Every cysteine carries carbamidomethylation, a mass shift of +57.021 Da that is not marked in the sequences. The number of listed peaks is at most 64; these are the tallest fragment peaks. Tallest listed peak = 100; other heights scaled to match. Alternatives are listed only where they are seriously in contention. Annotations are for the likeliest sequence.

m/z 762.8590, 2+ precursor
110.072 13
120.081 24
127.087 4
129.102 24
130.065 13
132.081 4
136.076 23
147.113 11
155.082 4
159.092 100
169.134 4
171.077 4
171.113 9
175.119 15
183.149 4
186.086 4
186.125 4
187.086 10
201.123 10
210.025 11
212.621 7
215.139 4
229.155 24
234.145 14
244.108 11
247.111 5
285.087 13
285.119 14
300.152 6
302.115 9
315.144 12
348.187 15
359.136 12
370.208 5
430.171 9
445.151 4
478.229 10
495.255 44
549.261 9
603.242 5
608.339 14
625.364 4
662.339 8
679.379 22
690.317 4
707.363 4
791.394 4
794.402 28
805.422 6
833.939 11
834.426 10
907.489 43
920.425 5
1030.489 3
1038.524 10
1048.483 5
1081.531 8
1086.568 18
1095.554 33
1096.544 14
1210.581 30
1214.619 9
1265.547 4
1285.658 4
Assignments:
120.081 → imm(F)
129.102 → y1-H2O
147.113 → y1
159.092 → imm(W)
234.145 → y2
244.108 → internal GW
300.152 → internal LDA
302.115 → internal WD
315.144 → b3
348.187 → y3
359.136 → internal GWD
430.171 → b4
478.229 → y4-NH3
495.255 → y4
608.339 → y5
679.379 → y6
690.317 → y12-NH3²⁺
794.402 → y7
907.489 → y8
1038.524 → y9
1095.554 → y10
1210.581 → y11
Possible sequences:
1. AGWDGMLDAIFNSK (99%)
Cleavages seen: 11 of 13 | Protein match: Sodium channel protein type 7 subunit alpha (SCN7A, Q01118) | Taxon: Homo sapiens | Precursor neutral mass: 1523.703 Da

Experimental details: The analysed material came from Homo sapiens. Recorded for this sample: material: lung tissue; clinical group: lung adenocarcinoma tumor; method: nanoLC-MS/MS, Q Exactive Plus, data-dependent, label-free. Which fragmentation method? HCD.